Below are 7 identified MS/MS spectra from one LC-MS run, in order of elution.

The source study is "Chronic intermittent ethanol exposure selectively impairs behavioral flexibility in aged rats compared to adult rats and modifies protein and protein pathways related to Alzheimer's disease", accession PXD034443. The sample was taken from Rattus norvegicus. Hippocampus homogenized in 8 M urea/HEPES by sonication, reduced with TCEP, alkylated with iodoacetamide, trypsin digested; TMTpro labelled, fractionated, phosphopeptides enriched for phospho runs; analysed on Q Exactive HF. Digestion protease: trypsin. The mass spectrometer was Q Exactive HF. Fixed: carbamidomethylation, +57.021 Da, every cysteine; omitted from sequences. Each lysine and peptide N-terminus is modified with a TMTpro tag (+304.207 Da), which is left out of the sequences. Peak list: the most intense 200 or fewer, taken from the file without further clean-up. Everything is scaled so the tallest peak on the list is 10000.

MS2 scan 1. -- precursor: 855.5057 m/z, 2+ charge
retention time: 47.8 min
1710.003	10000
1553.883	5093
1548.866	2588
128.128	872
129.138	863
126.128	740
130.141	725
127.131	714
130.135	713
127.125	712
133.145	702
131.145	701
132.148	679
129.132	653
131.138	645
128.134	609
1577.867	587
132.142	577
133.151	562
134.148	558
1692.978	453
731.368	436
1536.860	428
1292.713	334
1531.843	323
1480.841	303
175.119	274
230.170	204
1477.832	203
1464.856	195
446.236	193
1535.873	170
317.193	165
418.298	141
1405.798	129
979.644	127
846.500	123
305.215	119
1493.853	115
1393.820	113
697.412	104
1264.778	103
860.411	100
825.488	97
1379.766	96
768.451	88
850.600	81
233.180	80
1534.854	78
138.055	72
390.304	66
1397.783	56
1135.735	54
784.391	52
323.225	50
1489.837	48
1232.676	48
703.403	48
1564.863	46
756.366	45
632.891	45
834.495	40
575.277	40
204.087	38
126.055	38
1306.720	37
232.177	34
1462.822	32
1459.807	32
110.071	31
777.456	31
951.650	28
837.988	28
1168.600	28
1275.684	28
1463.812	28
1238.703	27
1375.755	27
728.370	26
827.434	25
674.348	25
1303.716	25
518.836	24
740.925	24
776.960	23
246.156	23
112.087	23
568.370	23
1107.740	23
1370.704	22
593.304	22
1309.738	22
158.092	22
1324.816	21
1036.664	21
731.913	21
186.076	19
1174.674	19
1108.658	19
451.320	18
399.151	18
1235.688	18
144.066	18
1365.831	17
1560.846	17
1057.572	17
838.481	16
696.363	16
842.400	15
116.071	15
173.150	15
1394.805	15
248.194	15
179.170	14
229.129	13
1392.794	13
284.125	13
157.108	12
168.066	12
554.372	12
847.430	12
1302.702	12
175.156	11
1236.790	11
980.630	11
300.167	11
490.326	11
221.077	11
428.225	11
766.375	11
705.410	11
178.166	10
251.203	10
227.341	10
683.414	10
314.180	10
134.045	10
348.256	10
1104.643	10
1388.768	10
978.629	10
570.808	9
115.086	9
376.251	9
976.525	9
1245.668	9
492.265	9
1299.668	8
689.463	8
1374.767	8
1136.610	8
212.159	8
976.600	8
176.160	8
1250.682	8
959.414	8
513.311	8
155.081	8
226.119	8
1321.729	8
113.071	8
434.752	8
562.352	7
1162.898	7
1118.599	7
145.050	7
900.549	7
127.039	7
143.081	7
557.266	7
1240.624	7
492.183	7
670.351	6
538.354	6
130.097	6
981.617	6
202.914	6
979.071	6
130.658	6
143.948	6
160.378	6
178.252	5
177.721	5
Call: IKEGVEEAAR
Certainty: probable, 90%
Calculated monoisotopic mass: 1708.9969 Da | Intensity explained: 65% | Observed mass: 1708.997 Da
Peak annotations:
R-NH3 immonium: 112.087
reporter: 126.128
reporter: 127.125
reporter: 127.131
reporter: 128.128
reporter: 128.134
reporter: 129.132
reporter: 129.138
reporter: 130.135
reporter: 130.141
reporter: 131.138
reporter: 131.145
reporter: 132.142
reporter: 132.148
reporter: 133.145
reporter: 133.151
reporter: 134.148
y1-H2O: 157.108
y1-NH3: 158.092
y1: 175.119
y2-NH3: 229.129
y2: 246.156
y3-NH3: 300.167
cleaved tag: 305.215
y3: 317.193
a1: 390.304
b1: 418.298
y4-H2O: 428.225
y4: 446.236
y5-H2O: 557.266
b5++: 568.370
y5: 575.277
b6++: 632.891
y6: 674.348
b7++: 697.412
y7: 731.368
b9++: 768.451
y8-H2O: 842.400
prec-H2O++: 846.500
b2: 850.600
y8: 860.411
a3: 951.650
b3: 979.644
b4: 1036.664
a5: 1107.740
b5: 1135.735
b6: 1264.778
y9-NH3: 1275.684
y9: 1292.713
a7: 1365.831
b7: 1393.820
b8: 1464.856
prec: 1710.003

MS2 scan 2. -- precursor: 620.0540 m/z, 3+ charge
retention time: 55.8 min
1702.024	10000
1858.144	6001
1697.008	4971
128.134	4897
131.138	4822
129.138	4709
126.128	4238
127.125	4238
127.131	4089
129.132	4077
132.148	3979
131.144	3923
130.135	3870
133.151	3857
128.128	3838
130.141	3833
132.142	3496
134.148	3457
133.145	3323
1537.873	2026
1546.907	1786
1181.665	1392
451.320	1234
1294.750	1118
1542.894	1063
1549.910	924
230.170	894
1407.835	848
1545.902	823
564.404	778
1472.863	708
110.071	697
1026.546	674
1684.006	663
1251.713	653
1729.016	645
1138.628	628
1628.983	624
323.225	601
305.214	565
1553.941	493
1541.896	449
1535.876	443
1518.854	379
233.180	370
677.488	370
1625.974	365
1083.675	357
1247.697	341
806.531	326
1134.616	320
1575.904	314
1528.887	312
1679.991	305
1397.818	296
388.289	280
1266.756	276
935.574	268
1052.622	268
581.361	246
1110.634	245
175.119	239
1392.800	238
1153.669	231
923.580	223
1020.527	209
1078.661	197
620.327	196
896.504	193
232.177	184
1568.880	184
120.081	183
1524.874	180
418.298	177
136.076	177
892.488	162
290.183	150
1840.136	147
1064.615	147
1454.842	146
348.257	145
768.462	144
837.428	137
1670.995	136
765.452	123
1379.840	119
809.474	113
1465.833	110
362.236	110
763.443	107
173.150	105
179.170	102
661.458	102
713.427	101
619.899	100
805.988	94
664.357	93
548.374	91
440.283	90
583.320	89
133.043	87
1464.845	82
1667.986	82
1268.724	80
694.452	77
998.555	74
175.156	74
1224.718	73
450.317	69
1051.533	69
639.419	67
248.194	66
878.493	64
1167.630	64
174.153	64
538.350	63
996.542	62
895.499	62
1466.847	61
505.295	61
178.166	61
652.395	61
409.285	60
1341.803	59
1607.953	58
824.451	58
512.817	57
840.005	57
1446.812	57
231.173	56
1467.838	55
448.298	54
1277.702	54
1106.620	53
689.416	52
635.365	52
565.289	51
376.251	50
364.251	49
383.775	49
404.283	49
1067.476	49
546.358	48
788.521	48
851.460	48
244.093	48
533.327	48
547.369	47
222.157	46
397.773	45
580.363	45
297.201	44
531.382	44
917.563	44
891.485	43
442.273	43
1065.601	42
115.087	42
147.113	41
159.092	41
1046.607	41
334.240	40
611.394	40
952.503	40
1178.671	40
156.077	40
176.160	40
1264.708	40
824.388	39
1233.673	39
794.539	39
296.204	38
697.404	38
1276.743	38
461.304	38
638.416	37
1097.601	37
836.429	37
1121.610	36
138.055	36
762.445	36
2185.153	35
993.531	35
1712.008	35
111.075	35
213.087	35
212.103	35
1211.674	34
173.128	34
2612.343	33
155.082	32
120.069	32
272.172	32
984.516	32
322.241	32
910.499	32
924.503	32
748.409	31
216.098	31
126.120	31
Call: GKEEEILK
Certainty: probable, 90%
Calculated monoisotopic mass: 1857.1393 Da | Intensity explained: 65% | Observed mass: 1857.140 Da
Peak annotations:
reporter: 126.120
reporter: 126.128
reporter: 127.125
reporter: 127.131
reporter: 128.128
reporter: 128.134
reporter: 129.132
reporter: 129.138
reporter: 130.135
reporter: 130.141
reporter: 131.138
reporter: 131.144
reporter: 132.142
reporter: 132.148
reporter: 133.145
reporter: 133.151
reporter: 134.148
cleaved tag: 305.214
a1: 334.240
b1: 362.236
b2++: 397.773
y1: 451.320
y2: 564.404
y3: 677.488
y4-H2O: 788.521
b2: 794.539
y4: 806.531
y5-H2O: 917.563
b3: 923.580
y5: 935.574
y6-H2O: 1046.607
b4: 1052.622
y6: 1064.615
a5: 1153.669
b5: 1181.665
a6: 1266.756
b6-H2O: 1276.743
b6: 1294.750
a7: 1379.840
b7: 1407.835
prec: 1858.144

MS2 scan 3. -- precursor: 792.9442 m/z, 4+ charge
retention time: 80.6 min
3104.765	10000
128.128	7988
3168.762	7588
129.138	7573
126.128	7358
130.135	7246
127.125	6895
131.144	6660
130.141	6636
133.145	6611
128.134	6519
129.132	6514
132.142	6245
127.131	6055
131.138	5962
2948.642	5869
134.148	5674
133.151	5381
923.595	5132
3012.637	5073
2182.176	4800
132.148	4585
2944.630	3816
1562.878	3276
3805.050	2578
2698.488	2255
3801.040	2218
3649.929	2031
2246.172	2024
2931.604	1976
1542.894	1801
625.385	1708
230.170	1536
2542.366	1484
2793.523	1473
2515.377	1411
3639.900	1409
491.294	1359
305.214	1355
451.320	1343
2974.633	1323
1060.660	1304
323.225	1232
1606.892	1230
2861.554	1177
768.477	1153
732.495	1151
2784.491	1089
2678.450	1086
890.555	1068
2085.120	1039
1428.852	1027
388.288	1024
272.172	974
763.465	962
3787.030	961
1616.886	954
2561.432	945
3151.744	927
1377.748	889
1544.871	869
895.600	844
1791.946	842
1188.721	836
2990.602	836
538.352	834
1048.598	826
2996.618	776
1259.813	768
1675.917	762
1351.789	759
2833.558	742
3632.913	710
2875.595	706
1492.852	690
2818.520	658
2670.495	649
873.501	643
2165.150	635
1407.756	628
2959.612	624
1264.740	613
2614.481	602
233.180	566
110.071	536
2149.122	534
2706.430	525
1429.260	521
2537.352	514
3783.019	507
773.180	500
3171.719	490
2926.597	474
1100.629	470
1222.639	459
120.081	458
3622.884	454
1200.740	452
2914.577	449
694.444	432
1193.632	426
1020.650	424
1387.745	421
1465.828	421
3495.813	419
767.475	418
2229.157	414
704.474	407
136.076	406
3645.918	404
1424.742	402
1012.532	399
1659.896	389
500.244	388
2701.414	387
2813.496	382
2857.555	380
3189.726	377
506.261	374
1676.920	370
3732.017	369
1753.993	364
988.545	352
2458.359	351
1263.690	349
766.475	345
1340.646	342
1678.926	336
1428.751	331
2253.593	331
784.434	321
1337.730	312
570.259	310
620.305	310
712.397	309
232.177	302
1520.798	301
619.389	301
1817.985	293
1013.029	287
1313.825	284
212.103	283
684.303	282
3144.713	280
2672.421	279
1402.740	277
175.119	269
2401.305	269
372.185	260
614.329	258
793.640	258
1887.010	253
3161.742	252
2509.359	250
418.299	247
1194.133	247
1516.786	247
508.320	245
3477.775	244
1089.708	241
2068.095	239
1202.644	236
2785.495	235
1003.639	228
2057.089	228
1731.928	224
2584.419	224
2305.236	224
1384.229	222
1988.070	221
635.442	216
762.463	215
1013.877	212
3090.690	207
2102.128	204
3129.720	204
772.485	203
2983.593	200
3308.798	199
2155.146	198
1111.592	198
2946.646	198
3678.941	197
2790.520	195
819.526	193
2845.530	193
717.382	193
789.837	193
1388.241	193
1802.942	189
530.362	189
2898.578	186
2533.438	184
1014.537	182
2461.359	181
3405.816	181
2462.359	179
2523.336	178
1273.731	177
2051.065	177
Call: WKPPM(+15.99)IDNPNYQGIWKPR
Certainty: secure, 99%
Calculated monoisotopic mass: 3167.7524 Da | Intensity explained: 59% | Observed mass: 3167.748 Da
Peak annotations:
reporter: 126.128
reporter: 127.125
reporter: 127.131
reporter: 128.128
reporter: 128.134
reporter: 129.132
reporter: 129.138
reporter: 130.135
reporter: 130.141
reporter: 131.138
reporter: 131.144
reporter: 132.142
reporter: 132.148
reporter: 133.145
reporter: 133.151
reporter: 134.148
Y immonium: 136.076
y1: 175.119
y2: 272.172
cleaved tag: 305.214
b1: 491.294
y3: 704.474
y4: 890.555
a2: 895.600
b2: 923.595
y5: 1003.639
b3: 1020.650
y6: 1060.660
y7: 1188.721
b5-CH4SO: 1200.740
b5: 1264.740
b6-CH4SO: 1313.825
y8: 1351.789
b7-CH4SO: 1428.852
y9: 1465.828
b7: 1492.852
b8-CH4SO: 1542.894
y10: 1562.878
b8: 1606.892
y11-NH3: 1659.896
b10-CH4SO: 1753.993
y12: 1791.946
b10: 1817.985
y13-H2O: 1887.010
y14-CH4SO: 1988.070
y15-CH4SO: 2085.120
b13-CH4SO: 2102.128
y15: 2149.122
y16-CH4SO: 2182.176
y16-NH3: 2229.157
y16: 2246.172
b15-CH4SO: 2401.305
y17-CH4SO: 2614.481
prec: 3168.762

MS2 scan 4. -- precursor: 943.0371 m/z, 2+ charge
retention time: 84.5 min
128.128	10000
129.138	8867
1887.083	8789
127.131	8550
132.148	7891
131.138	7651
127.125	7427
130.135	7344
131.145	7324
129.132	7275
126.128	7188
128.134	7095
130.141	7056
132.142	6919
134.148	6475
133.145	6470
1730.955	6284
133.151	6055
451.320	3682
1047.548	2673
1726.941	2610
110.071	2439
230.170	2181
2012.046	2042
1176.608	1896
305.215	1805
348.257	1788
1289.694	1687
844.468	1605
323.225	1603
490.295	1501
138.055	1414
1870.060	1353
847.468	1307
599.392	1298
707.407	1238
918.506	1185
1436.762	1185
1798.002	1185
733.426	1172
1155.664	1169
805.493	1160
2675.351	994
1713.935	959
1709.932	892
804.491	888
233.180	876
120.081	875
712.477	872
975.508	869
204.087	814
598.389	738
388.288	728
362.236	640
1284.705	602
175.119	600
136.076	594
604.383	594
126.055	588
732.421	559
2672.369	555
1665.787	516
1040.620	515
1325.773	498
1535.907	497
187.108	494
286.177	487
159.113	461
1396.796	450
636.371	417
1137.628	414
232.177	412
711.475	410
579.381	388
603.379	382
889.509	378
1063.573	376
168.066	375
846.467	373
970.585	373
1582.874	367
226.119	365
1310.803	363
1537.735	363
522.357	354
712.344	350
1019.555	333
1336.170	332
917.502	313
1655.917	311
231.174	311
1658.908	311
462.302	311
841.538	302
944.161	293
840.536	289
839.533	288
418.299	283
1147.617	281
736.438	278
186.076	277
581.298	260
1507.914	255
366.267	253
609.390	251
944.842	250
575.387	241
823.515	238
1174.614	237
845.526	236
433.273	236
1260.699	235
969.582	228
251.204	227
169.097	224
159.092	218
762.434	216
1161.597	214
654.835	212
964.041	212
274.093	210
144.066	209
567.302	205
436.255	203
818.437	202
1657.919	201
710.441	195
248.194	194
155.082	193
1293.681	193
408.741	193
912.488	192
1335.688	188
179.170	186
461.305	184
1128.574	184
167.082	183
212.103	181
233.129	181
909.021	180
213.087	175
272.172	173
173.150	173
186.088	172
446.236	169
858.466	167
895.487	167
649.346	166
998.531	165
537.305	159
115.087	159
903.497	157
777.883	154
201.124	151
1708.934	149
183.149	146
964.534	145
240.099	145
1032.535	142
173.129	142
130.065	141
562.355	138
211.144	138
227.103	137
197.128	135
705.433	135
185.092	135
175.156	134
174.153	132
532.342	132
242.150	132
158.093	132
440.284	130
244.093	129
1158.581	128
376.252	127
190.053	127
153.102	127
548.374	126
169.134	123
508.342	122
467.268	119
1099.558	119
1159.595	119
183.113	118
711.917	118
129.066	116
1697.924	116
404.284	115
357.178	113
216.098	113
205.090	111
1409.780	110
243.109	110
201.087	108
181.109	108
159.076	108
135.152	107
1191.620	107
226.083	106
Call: GQLENAEQLFK
Certainty: probable, 90%
Calculated monoisotopic mass: 1884.0602 Da | Intensity explained: 60% | Observed mass: 1884.060 Da
Peak annotations:
F immonium: 120.081
reporter: 126.128
reporter: 127.125
reporter: 127.131
reporter: 128.128
reporter: 128.134
reporter: 129.132
reporter: 129.138
reporter: 130.135
reporter: 130.141
reporter: 131.138
reporter: 131.145
reporter: 132.142
reporter: 132.148
reporter: 133.145
reporter: 133.151
reporter: 134.148
reporter: 135.152
cleaved tag: 305.215
b1: 362.236
y1: 451.320
a2: 462.302
b2: 490.295
a3: 575.387
y2: 598.389
b3: 603.379
y3: 711.475
b4: 732.421
y4: 839.533
y4 13C: 840.536
y4 13C2: 841.538
b5: 846.467
a6: 889.509
b6: 917.502
b8: 1174.614

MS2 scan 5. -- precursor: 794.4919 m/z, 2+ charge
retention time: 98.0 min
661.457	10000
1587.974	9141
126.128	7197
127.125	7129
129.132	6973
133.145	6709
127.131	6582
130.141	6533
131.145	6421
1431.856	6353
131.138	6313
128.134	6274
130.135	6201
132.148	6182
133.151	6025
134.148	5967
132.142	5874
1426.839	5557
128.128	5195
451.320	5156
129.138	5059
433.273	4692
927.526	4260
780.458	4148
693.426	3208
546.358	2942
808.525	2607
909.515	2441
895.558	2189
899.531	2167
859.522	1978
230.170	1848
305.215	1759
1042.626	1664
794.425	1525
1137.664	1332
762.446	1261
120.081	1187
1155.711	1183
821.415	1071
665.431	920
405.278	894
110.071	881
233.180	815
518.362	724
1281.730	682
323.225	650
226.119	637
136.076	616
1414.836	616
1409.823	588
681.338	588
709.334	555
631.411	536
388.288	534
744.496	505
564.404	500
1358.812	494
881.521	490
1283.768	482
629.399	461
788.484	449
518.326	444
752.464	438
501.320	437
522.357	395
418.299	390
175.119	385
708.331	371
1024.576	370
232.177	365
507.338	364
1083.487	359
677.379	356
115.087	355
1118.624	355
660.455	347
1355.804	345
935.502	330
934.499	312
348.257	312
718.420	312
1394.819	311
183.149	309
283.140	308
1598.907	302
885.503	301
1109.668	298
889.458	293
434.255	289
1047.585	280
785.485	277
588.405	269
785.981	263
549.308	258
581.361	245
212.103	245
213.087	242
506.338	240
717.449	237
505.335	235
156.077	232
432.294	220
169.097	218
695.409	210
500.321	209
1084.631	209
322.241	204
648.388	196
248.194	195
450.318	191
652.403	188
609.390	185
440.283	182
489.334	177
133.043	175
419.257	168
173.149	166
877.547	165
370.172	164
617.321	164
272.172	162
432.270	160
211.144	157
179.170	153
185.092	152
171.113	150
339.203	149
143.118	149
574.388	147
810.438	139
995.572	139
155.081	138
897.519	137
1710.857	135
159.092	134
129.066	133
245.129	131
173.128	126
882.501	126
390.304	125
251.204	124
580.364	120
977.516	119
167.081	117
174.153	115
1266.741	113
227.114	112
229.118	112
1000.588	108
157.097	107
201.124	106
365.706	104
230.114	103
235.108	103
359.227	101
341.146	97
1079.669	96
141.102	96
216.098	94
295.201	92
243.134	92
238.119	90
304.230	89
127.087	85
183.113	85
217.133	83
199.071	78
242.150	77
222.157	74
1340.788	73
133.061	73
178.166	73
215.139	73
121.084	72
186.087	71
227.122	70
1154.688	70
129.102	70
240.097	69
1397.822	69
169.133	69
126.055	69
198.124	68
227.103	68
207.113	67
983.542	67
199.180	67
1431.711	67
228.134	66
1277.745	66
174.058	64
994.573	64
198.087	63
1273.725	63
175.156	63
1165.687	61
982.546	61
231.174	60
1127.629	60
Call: QLFSFPIK
Certainty: secure, 99%
Calculated monoisotopic mass: 1586.9681 Da | Intensity explained: 77% | Observed mass: 1586.969 Da
Peak annotations:
F immonium: 120.081
F immonium 13C: 121.084
reporter: 126.128
reporter: 127.125
reporter: 127.131
reporter: 128.128
reporter: 128.134
reporter: 129.132
reporter: 129.138
reporter: 130.135
reporter: 130.141
reporter: 131.138
reporter: 131.145
reporter: 132.142
reporter: 132.148
reporter: 133.145
reporter: 133.151
reporter: 134.148
int PI-CO: 183.149
int FS-CO: 207.113
int PI: 211.144
int FP-CO: 217.133
int FS: 235.108
int FP: 245.129
cleaved tag: 305.215
a1: 405.278
b1: 433.273
y1: 451.320
a2: 518.362
b2: 546.358
y2: 564.404
y3: 661.457
a3: 665.431
b3: 693.426
a4: 752.464
b4-H2O: 762.446
b4: 780.458
prec-H2O++: 785.485
prec-H2O++ 13C: 785.981
y4: 808.525
y5-H2O: 877.547
y5: 895.558
a5: 899.531
b5-H2O: 909.515
b5: 927.526
b6: 1024.576
y6: 1042.626
a7: 1109.668
b7: 1137.664
y7: 1155.711
prec: 1587.974

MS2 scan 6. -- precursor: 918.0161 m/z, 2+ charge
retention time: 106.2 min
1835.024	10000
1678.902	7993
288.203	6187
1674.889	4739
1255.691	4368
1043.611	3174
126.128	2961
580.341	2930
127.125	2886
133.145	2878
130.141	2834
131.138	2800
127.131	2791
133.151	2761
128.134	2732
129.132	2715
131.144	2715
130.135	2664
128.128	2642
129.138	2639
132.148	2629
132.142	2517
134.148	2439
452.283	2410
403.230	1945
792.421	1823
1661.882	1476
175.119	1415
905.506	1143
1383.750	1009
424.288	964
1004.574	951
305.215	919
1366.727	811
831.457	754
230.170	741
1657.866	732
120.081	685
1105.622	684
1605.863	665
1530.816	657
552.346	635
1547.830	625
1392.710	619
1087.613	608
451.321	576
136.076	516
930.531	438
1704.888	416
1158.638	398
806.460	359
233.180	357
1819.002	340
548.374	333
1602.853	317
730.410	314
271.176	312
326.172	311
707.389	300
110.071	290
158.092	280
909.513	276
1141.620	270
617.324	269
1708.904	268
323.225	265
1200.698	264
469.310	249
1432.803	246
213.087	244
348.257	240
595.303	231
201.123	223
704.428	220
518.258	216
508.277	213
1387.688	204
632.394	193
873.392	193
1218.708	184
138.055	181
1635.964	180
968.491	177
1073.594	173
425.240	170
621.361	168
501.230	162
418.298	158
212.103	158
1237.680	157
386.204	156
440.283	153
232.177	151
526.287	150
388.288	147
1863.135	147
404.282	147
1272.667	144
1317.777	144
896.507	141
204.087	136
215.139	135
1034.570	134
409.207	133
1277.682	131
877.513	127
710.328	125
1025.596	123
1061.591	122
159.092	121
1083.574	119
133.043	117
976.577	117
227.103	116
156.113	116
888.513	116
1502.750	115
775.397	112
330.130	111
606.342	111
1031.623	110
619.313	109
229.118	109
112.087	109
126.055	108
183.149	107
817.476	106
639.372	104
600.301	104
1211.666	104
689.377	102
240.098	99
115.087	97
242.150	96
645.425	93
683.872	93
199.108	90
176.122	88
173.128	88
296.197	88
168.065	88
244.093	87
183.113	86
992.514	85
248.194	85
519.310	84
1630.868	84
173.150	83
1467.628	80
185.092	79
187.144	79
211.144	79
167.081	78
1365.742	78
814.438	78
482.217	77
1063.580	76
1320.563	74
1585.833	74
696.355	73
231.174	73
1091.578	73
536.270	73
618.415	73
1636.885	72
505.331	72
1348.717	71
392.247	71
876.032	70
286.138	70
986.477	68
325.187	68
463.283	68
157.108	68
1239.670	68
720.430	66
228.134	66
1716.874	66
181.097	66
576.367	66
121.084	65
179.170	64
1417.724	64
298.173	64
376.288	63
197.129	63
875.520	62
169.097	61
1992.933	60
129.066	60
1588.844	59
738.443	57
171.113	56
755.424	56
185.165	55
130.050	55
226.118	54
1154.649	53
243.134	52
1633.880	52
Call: FQPDLVTIVDDLR
Certainty: secure, 99%
Calculated monoisotopic mass: 1834.0161 Da | Intensity explained: 75% | Observed mass: 1834.018 Da
Peak annotations:
R-NH3 immonium: 112.087
F immonium: 120.081
F immonium 13C: 121.084
reporter: 126.128
reporter: 127.125
reporter: 127.131
reporter: 128.128
reporter: 128.134
reporter: 129.132
reporter: 129.138
reporter: 130.135
reporter: 130.141
reporter: 131.138
reporter: 131.144
reporter: 132.142
reporter: 132.148
reporter: 133.145
reporter: 133.151
reporter: 134.148
y1-H2O: 157.108
y1-NH3: 158.092
int VT-CO: 173.128
y1: 175.119
y1 13C: 176.122
int VT-H2O: 183.113
int PD-CO: 185.092
int TI-CO: 187.144
int TI-H2O: 197.129
int VT: 201.123
int PD: 213.087
int TI: 215.139
int QP: 226.118
int DL: 229.118
y2-NH3: 271.176
y2: 288.203
cleaved tag: 305.215
int PDL: 326.172
int VDD: 330.130
y3-NH3: 386.204
y3: 403.230
a1: 424.288
int PDLV: 425.240
b1: 452.283
y4-NH3: 501.230
y4: 518.258
int PDLVT: 526.287
a2: 552.346
b2: 580.341
y5-NH3: 600.301
y5: 617.324
int PDLVTI: 639.372
y6: 730.410
b4-NH3: 775.397
b4: 792.421
y7-NH3: 814.438
y7: 831.457
a5: 877.513
b5: 905.506
y8: 930.531
a6: 976.577
b6: 1004.574
y9-H2O: 1025.596
y9: 1043.611
b7-H2O: 1087.613
b7: 1105.622
y10-NH3: 1141.620
y10: 1158.638
b8-H2O: 1200.698
b8: 1218.708
y11-H2O: 1237.680
y11: 1255.691
b9: 1317.777
y12-H2O: 1365.742
y12-NH3: 1366.727
y12: 1383.750
b10: 1432.803
b11-NH3: 1530.816
b11: 1547.830
prec: 1835.024

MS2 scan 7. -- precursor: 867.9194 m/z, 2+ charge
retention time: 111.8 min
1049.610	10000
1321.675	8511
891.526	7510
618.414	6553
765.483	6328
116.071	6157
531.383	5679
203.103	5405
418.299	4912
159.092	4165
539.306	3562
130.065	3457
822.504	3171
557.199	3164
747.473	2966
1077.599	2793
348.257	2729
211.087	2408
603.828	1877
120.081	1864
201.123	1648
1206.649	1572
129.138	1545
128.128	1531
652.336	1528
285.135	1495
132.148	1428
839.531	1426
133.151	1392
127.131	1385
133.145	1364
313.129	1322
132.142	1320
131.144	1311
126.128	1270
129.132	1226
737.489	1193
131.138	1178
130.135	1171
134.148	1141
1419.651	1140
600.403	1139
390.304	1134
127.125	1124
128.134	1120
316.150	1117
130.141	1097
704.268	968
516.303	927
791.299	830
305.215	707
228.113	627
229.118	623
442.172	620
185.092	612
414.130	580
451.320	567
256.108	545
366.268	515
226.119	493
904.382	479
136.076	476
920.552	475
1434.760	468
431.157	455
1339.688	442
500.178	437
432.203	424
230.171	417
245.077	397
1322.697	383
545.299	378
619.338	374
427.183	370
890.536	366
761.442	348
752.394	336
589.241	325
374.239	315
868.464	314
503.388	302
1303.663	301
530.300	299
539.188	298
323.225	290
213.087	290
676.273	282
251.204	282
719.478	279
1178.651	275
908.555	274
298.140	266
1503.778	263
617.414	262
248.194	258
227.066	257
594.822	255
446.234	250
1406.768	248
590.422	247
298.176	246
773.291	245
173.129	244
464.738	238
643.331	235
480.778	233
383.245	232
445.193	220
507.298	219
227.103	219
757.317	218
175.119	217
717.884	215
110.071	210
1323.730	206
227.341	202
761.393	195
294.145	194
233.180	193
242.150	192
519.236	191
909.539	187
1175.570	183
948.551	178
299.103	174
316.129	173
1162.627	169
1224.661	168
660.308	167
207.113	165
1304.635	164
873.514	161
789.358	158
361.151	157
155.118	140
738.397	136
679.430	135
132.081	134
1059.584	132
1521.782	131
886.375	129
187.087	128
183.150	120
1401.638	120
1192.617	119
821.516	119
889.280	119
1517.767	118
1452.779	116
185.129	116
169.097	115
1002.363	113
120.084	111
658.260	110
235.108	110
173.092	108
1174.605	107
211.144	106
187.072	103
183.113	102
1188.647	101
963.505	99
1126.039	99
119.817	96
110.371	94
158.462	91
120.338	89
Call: ILSFGS(+79.97)WEDLSP
Certainty: secure, 99%
Calculated monoisotopic mass: 1733.8238 Da | Intensity explained: 63% | Observed mass: 1733.824 Da
Peak annotations:
y1: 116.071
F immonium: 120.081
reporter: 126.128
reporter: 127.125
reporter: 127.131
reporter: 128.128
reporter: 128.134
reporter: 129.132
reporter: 129.138
reporter: 130.135
reporter: 130.141
reporter: 131.138
reporter: 131.144
reporter: 132.142
reporter: 132.148
reporter: 133.145
reporter: 133.151
reporter: 134.148
W immonium: 159.092
int LS-CO: 173.129
int LS-H2O: 183.113
y2-H2O: 185.092
int LS: 201.123
y2: 203.103
int SF-CO: 207.113
int ED-H2O: 227.066
int DL: 229.118
int SF: 235.108
int ED: 245.077
int DLS-H2O: 298.140
y3-H2O: 298.176
cleaved tag: 305.215
int WE: 316.129
int DLS: 316.150
a1: 390.304
b1: 418.299
int WED: 431.157
int EDLS: 445.193
a2: 503.388
b2: 531.383
a3: 590.422
b3-H2O: 600.403
b3: 618.414
a4: 737.489
b4-H2O: 747.473
b4: 765.483
b5: 822.504
b6-H3PO4: 891.526
b7-H3PO4: 1077.599
b8-H3PO4: 1206.649
b8: 1304.635
b9-H3PO4: 1321.675
b9-H2O: 1401.638
b9: 1419.651
b10-H3PO4: 1434.760
b11-H3PO4: 1521.782